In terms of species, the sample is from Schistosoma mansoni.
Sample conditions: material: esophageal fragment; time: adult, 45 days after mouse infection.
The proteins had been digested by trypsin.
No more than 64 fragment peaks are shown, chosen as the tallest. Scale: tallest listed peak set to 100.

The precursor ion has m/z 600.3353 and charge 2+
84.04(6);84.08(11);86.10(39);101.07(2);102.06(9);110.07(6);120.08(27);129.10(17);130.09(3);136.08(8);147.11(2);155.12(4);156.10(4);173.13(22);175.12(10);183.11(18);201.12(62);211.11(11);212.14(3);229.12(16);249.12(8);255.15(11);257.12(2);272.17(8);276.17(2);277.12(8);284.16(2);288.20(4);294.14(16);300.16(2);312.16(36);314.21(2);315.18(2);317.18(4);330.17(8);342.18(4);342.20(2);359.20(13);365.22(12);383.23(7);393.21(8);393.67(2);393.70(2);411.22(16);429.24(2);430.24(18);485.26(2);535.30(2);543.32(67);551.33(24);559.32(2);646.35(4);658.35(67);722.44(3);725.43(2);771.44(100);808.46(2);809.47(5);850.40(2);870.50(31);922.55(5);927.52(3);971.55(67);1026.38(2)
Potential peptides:
* EVTVLDLASPR: 99%
Calculated monoisotopic mass: 1198.6558 Da; Precursor mass error: +0.2 ppm; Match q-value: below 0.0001; From protein: Eukaryotic translation initiation factor 3 subunit B (A0A3Q0KGE3); Protein positions: 458-468; Species: Schistosoma mansoni; Neutral mass: 1198.656 Da; Residues the ladder does not order: E1-V2
Fragment annotation:
175.12  y1
272.17  y2
359.20  y3
430.24  y4
543.32  y5
658.35  y6
771.44  y7
870.50  y8
971.55  y9
229.12  b2
330.17  b3
429.24  b4
255.15  y2-17
342.18  y3-17
211.11  b2-18
312.16  b3-18
411.22  b4-18
102.06  a1
201.12  a2
300.16  internal DLA
314.21  internal TVL
342.20  internal LDL
84.04  imm E-18
86.10  imm L/I